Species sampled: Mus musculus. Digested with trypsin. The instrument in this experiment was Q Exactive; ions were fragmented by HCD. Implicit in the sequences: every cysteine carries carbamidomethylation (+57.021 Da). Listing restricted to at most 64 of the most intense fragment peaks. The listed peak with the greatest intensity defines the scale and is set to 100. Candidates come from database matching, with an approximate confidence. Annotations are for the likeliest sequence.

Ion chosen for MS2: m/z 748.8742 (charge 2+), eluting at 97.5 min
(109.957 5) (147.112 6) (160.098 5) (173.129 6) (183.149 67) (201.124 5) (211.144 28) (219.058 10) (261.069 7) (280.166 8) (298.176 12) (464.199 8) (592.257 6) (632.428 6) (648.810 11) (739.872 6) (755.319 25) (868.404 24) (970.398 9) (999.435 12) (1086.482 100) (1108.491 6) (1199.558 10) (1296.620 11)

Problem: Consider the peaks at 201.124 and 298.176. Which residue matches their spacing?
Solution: The difference is 97.052, which corresponds to proline (P), residue mass 97.053.

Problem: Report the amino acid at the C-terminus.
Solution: Lysine, symbol K.

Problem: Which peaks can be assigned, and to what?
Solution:
ion	m/z
y1 +K	147.112
y4 +DSD	464.199
y5 +Q	592.257
y6 +Y	755.319
y7 +L	868.404
y8 +M	999.435
y9 +S	1086.482
y10 +I	1199.558
y11 +P	1296.620
y11++	648.810
b2 +LS	201.124
b3 +P	298.176
b3-H2O	280.166
a2	173.129
int(PI-CO)	183.149
int(PI)	211.144

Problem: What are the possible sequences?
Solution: LSPISMLYQDSDK (99%)

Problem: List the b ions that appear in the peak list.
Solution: b2 and b3.

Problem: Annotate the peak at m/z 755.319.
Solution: m/z 755.319: y6, the last 6 residues (YQDSDK), charge 1+.

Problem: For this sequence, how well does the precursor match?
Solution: The computed m/z is 748.8687; the error is therefore +7.3 ppm.

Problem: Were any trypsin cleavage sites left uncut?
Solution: No site was missed.